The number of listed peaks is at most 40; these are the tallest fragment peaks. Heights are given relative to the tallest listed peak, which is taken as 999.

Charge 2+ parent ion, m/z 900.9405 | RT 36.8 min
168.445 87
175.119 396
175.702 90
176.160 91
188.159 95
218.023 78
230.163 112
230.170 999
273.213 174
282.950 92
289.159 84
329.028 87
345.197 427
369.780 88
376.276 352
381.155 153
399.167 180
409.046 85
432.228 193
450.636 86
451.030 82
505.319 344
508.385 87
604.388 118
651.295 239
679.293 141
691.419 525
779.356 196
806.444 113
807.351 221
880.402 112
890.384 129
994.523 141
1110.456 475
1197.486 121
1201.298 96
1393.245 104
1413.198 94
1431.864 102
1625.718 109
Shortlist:
* (tmt)-DSSC(cam)QTSN(deam)SVEK(tmt) - 99%
Modified residues: a TMT 6/10/11-plex tag on the N-terminus, carbamidomethylation on C4, deamidation on N8 and a TMT 6/10/11-plex tag on K12 | Elemental formula: C66[13C]8H123N17[15N]2O30S | Source protein: Breast carcinoma-amplified sequence 1 homolog (Bcas1, Q80YN3) | Position in protein: 511-522 | Taxon: Mus musculus | Neutral mass: 1799.866 Da | Residues whose order the peaks leave open: S3-C4, T6-S7
Explained peaks: 230.170 cleaved tag | 345.197 b1 | 376.276 y1 | 432.228 b2 | 505.319 y2 | 604.388 y3 | 651.295 a4 | 679.293 b4 | 691.419 y4 | 779.356 a5 | 806.444 y5 | 807.351 b5 | 890.384 b6-H2O | 994.523 y7 | 1110.456 b8 | 1197.486 b9

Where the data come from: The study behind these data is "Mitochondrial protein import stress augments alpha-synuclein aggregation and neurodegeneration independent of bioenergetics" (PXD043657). organism=Mus musculus. Sample conditions: material: spinal cord, Triton X-100 insoluble fraction; extract: 0.5% Triton X-100 insoluble fraction. Peptides were produced with trypsin as the protease. Instrument: Orbitrap Fusion Lumos.